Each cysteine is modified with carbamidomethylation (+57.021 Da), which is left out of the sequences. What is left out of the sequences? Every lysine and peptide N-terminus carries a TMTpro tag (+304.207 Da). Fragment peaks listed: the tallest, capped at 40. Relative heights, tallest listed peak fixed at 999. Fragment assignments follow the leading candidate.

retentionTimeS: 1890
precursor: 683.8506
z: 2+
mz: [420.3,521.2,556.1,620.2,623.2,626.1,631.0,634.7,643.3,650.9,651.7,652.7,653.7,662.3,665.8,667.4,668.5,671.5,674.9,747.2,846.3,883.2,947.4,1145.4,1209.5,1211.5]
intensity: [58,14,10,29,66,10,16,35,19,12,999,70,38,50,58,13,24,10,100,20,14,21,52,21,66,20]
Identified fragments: y5 620.2 | y8 +TPE 947.4 | b1 +D 420.3 | b2 +T 521.2 | prec-H2O(2+) 674.9
Suggested sequence: DTPEM[+15.9949]VQAR [90%]
PTMs: oxidation on M5
Theoretical neutral mass: 1365.6883 Da
Precursor mass error: -1.2 ppm
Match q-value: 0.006
From protein: Nebulin-related-anchoring protein (NRAP, Q86VF7)
Precursor neutral mass: 1365.687 Da
Residues the ladder does not order: P3-E4, M5-R9

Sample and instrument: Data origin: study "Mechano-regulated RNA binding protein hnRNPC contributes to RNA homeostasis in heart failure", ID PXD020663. This one is from Homo sapiens. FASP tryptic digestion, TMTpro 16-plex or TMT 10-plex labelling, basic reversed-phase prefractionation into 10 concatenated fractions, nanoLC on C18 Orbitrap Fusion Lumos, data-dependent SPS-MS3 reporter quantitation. Digest: trypsin. For these measurements the instrument was Orbitrap Fusion Lumos and fragmentation was done by CID. The fragment scans are low resolution (about ±0.5 m/z).